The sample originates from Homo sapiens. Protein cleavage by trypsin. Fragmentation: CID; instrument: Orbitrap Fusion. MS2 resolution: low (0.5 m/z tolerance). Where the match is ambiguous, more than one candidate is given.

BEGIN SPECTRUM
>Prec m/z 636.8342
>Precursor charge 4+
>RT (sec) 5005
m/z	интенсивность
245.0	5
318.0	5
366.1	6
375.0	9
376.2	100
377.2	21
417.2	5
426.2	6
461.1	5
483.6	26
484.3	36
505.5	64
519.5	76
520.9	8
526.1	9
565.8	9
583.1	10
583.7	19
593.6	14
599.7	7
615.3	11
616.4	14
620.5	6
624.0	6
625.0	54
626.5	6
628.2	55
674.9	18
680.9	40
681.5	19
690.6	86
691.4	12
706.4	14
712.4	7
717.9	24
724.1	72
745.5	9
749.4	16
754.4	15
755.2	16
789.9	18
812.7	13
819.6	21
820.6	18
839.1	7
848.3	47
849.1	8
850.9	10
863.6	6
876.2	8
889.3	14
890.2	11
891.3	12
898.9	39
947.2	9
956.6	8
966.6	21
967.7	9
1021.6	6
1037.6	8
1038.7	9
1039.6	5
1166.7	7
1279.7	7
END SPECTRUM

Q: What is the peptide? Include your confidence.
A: [TMT6plex]-FLTDLFAQLTDEATDEEK[TMT6plex]
Probability: 99%

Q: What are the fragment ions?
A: 318.0 (y_3²⁺) | 376.2 (y_1) | 505.5 (y_2) | 519.5 (b_7²⁺) | 526.1 (y_7²⁺) | 616.4 (y_3-H2O) | 625.0 (y_9-H2O²⁺) | 681.5 (b_10-H2O²⁺ or y_10-H2O²⁺) | 690.6 (b_10²⁺ or y_10²⁺) | 706.4 (b_4) | 745.5 (y_11-H2O²⁺) | 749.4 (y_4) | 754.4 (y_11²⁺) | 789.9 (y_12²⁺) | 812.7 (b_12²⁺) | 819.6 (b_5) | 839.1 (b_13-H2O²⁺) | 848.3 (b_13²⁺) | 863.6 (y_13²⁺) | 898.9 (b_14²⁺) | 947.2 (b_15-H2O²⁺) | 966.6 (b_6) | 967.7 (b_6 iso1) | 1037.6 (b_7)

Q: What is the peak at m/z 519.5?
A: m/z 519.5 is assigned as b_7²⁺, that is, the first 7 residues (FLTDLFA), charge 2+.